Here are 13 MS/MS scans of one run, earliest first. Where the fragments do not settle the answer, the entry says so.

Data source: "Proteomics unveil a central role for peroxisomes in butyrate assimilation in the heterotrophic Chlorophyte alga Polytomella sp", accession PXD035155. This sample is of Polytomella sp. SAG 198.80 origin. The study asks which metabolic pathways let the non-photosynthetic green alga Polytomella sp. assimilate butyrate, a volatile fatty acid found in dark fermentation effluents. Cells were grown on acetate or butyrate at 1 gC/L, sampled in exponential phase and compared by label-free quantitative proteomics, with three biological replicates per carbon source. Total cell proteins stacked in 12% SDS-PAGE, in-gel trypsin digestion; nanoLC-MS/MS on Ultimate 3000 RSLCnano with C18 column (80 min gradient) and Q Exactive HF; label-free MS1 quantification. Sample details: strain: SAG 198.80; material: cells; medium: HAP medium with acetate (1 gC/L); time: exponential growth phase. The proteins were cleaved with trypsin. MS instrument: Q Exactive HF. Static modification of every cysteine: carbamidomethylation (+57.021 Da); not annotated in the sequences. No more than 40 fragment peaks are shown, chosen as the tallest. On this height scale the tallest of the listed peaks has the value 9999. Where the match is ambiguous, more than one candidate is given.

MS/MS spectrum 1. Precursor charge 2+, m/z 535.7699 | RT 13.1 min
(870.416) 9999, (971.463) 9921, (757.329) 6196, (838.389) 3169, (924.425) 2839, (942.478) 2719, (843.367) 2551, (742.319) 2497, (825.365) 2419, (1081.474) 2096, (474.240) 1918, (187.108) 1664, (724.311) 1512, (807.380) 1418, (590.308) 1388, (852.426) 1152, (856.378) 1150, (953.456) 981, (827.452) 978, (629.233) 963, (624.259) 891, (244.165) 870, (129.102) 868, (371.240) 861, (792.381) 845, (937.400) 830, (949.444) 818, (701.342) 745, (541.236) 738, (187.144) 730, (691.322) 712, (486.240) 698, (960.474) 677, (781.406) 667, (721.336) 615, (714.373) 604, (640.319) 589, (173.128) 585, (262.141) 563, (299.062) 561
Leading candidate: VTLSTEGVDK plus a sodium ion in place of a proton (+21.982 Da), site not determined
Probability: 0.90
Not ruled out: n/a
What each peak is:
129.10,y1-18
173.13,a2
262.14,y2
486.24,y9^2+
757.33,y7
870.42,y8
924.43,b9
953.46,y9-18
971.46,y9

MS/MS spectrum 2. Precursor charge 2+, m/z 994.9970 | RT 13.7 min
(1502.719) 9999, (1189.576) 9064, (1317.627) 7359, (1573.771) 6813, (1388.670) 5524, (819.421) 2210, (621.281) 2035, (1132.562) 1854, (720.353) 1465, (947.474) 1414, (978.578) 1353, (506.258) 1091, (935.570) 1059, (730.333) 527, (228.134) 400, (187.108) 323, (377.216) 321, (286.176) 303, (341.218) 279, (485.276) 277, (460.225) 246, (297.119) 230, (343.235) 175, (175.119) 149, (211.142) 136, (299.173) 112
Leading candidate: SVVQANAQGNAQVVDETTR isolated at M+2
Probability: 0.99
Not ruled out: n/a
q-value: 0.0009
What each peak is:
175.12,y1
187.11,b2
228.13,int VQ
286.18,b3
299.17,int VQA
377.22,y3
485.28,b5
506.26,y4
621.28,y5
720.35,y6
819.42,y7
947.47,y8
1132.56,y10
1189.58,y11
1317.63,y12
1388.67,y13
1502.72,y14
1573.77,y15

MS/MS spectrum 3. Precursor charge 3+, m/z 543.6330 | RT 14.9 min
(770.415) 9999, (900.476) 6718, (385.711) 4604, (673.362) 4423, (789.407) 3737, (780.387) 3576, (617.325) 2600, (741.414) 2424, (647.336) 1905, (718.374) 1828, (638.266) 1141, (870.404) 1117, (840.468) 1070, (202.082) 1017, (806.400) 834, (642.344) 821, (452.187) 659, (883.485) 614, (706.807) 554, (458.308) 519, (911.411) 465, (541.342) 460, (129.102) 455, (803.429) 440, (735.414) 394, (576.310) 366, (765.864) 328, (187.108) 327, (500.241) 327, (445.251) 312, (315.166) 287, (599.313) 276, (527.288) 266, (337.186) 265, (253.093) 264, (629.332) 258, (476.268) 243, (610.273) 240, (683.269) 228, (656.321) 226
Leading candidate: SNIGRGGAKAAAQGGVGR isolated at M+2
Probability: 0.25
Not ruled out: something else [0.75]
What each peak is:
202.08,b2
315.17,b3
445.25,y5
718.37,b17-17^2+

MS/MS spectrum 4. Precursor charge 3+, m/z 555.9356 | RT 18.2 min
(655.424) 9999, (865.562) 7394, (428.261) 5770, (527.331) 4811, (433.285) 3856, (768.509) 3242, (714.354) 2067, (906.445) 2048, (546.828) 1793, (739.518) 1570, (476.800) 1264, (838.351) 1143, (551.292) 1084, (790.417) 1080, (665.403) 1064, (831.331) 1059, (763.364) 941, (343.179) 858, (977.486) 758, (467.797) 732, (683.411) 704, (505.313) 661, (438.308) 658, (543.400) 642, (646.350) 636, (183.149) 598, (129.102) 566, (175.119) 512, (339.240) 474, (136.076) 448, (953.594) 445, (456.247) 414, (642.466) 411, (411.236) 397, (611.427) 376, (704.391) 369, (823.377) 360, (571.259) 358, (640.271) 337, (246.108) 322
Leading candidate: GVHPSACELYYVNR isolated at M+1
Probability: 0.65
Not ruled out: something else [0.35]
What each peak is:
129.10,a2
136.08,immonium Y
175.12,y1
551.29,y4
714.35,y5
838.35,b8

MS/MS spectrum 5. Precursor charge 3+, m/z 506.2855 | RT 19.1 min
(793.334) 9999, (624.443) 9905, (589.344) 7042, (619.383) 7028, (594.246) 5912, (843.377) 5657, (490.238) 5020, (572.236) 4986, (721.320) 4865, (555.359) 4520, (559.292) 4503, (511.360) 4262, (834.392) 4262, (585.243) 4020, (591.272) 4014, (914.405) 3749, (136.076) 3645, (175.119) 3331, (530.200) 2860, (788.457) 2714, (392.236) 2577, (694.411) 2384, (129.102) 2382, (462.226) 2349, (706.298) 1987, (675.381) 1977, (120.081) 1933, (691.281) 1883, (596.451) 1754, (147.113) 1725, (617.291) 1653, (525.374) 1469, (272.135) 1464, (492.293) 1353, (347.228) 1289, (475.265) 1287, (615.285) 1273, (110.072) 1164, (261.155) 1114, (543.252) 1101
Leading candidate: KLVVALVSDESNNK isolated at M+1
Probability: 0.99
Not ruled out: n/a
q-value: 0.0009
What each peak is:
129.10,y1-18
147.11,y1
261.16,y2
462.23,y4
511.36,b5
591.27,y5
596.45,a6
624.44,b6
706.30,y6
793.33,y7

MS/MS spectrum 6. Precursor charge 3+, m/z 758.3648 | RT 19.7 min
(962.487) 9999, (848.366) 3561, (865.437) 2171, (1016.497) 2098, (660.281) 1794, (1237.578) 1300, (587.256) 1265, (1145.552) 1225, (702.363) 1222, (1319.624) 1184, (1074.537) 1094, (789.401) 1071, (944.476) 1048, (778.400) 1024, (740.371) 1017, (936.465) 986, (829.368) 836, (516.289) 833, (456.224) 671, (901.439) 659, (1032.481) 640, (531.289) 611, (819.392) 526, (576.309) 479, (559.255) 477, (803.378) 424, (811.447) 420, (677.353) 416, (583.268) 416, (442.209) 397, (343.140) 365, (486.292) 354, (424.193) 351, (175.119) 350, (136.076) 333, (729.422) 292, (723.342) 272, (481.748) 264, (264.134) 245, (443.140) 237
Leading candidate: TQGHYPYPTTYPSTTSLNSR isolated at M+2
Probability: 0.90
Not ruled out: n/a
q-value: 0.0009
What each peak is:
136.08,immonium Y
175.12,y1
424.19,b4
481.75,y9^2+
576.31,y5
587.26,b5
677.35,y6
778.40,y7
829.37,b7-18
865.44,y8
944.48,y9-18
962.49,y9

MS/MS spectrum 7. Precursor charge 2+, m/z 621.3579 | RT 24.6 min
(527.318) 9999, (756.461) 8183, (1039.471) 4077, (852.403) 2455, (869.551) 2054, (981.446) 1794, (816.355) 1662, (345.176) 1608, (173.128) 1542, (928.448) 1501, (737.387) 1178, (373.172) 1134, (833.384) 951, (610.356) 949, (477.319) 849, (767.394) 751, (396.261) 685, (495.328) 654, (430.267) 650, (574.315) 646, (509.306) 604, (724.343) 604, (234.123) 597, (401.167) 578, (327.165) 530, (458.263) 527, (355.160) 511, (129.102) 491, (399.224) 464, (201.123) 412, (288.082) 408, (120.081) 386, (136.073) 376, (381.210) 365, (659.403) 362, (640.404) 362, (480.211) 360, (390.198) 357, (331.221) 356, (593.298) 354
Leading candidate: TVN[Deamidated]GDLIPPSVK isolated at M+1
Probability: 0.45
Not ruled out: TVNGDLIPPSVK isolated at M+2 [0.30]; something else [0.25]
What each peak is, assuming the first:
129.10,y1-18
173.13,a2
201.12,b2
288.08,int N[Deamidated]GD
345.18,a4
355.16,b4-18
373.17,b4
381.21,int PPSV
399.22,int GDLI
401.17,int N[Deamidated]GDL
430.27,y4
509.31,y5-18
527.32,y5
640.40,y6

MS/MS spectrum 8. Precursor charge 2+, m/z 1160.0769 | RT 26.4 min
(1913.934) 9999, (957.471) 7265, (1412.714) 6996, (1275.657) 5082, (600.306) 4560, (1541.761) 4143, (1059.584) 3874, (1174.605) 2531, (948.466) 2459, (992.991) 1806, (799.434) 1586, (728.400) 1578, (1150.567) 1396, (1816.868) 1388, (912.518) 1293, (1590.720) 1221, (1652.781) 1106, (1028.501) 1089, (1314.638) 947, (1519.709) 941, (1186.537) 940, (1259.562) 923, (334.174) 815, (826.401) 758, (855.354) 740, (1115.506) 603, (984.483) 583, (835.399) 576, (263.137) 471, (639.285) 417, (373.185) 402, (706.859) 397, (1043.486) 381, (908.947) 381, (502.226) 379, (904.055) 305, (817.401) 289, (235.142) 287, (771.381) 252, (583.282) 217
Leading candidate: YVAAPFQEHTDFLAKPAAGER isolated at M+1
Probability: 0.99
Not ruled out: n/a
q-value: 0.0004
What each peak is:
235.14,a2
263.14,b2
334.17,b3
373.19,int PFQ
502.23,int PFQE
583.28,y6-17
600.31,y6
639.29,int PFQEH
706.86,y13^2+
728.40,y7
771.38,y14^2+
799.43,y8
826.40,y15-18^2+
908.95,y16^2+
912.52,y9
948.47,y17-18^2+
957.47,y17^2+
984.48,y18-17^2+
992.99,y18^2+
1028.50,y19^2+
1043.49,b9
1059.58,y10
1150.57,p-18^2+
1174.61,y11
1259.56,b11
1275.66,y12
1412.71,y13
1519.71,b13
1541.76,y14
1652.78,y15-17
1816.87,y16
1913.93,y17

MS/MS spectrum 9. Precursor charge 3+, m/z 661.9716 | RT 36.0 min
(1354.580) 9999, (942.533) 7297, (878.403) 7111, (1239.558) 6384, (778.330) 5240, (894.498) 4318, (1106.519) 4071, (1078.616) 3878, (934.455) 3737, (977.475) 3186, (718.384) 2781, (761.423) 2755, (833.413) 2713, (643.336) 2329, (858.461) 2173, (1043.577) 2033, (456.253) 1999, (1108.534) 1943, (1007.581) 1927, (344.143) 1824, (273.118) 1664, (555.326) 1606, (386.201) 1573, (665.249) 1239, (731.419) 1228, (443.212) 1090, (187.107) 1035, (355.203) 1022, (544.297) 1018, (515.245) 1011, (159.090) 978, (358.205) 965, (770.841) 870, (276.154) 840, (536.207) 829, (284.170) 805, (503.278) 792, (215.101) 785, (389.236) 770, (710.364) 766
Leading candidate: ATVTAWDSW[Dioxidation]TDYVTAHK
Probability: 0.85
Not ruled out: something else [0.15]
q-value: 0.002
What each peak is:
159.09,immonium W
284.17,y2
355.20,y3
456.25,y4
555.33,y5
718.38,y6
770.84,y12^2+
833.41,y7
934.46,y8
1239.56,y10
1354.58,y11

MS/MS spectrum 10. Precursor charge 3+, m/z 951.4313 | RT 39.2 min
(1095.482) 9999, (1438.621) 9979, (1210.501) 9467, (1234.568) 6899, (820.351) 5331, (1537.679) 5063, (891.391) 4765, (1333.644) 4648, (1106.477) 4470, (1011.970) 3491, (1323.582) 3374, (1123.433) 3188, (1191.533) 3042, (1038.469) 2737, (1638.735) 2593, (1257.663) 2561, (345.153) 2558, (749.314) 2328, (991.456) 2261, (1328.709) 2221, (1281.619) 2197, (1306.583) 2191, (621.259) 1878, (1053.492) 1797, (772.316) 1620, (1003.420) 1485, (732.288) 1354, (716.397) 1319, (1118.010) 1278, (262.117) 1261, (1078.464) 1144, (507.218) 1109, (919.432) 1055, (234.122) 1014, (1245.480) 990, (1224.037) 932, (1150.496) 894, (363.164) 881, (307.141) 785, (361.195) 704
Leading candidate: AAVYFEM[Oxidation]GQFEEVVKDCDTAVNVGR isolated at M+2
Probability: 0.60
Not ruled out: AAVYFEM[Oxidation]GQ[Deamidated]FEEVVKDCDTAVNVGR isolated at M+1 [0.30]
What each peak is, assuming the first:
716.40,y7
919.43,y16^2+
991.46,y9
1011.97,y18^2+
1106.48,y10
1234.57,y11
1333.64,y12

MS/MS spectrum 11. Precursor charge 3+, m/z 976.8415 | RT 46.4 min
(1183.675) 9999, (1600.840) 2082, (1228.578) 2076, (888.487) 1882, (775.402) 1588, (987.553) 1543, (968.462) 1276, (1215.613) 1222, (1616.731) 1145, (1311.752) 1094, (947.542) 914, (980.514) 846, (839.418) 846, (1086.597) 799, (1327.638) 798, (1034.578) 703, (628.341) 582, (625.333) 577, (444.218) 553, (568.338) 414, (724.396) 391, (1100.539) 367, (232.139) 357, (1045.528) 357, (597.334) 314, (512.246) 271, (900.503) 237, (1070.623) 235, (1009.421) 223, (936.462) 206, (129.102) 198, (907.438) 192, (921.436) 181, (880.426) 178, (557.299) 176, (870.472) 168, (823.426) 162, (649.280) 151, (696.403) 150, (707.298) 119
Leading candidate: KGYYIVDEPYVSSDKPVVLFAIPDGR isolated at M+1
Probability: 0.99
Not ruled out: n/a
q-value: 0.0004
What each peak is:
232.14,y2
444.22,y4
512.25,b4
557.30,y5
597.33,a5
625.33,b5
628.34,y6
649.28,int PYVSSD
696.40,a6
724.40,b6
775.40,y7
839.42,b7
870.47,y8-18
888.49,y8
921.44,b16^2+
968.46,b8
980.51,y18^2+
987.55,y9
1183.68,y11
1228.58,b10
1311.75,y12
1327.64,b11
1600.84,y15
1616.73,b14

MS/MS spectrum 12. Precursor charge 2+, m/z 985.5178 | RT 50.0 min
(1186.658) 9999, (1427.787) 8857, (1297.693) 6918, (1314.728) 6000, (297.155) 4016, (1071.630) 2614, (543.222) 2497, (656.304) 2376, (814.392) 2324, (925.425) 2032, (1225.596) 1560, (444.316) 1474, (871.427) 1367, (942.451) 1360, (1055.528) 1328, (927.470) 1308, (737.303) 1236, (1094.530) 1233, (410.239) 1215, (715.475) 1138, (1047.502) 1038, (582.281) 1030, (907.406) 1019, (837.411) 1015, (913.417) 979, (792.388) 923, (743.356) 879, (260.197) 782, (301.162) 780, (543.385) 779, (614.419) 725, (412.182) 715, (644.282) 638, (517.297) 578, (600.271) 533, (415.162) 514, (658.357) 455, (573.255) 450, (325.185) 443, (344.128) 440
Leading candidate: MDPAQIQN[Deamidated]DIQTAVALLK
Probability: 0.98
Not ruled out: n/a
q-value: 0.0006
What each peak is:
260.20,y2
297.16,int PAQ
344.13,b3
410.24,int PAQI
412.18,int DPAQ
415.16,b4
444.32,y4
543.22,b5
543.39,y5
614.42,y6
656.30,b6
715.48,y7
1071.63,y10
1186.66,y11
1297.69,y12-17
1314.73,y12
1427.79,y13

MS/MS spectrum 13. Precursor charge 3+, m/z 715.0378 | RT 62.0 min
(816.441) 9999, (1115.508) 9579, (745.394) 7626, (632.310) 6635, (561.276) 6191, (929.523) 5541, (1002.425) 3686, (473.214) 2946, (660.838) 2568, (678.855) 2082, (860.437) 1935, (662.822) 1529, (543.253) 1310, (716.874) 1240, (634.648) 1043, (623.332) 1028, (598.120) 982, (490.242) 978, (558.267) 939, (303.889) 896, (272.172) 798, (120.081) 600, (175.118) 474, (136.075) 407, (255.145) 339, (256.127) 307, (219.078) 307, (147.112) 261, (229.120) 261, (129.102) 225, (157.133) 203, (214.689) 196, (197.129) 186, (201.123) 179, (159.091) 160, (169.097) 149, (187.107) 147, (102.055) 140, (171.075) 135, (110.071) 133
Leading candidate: VSSPEGSSAEALVLALAAW[Dioxidation]PR
Probability: 0.90
Not ruled out: n/a
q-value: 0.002
What each peak is:
102.06,immonium E
159.09,immonium W
169.10,b2-18
175.12,y1
187.11,b2
255.15,y2-17
256.13,b3-18
272.17,y2
473.21,y3-17
490.24,y3
561.28,y4
632.31,y5
745.39,y6
816.44,y7
929.52,y8
1002.43,b11
1115.51,b12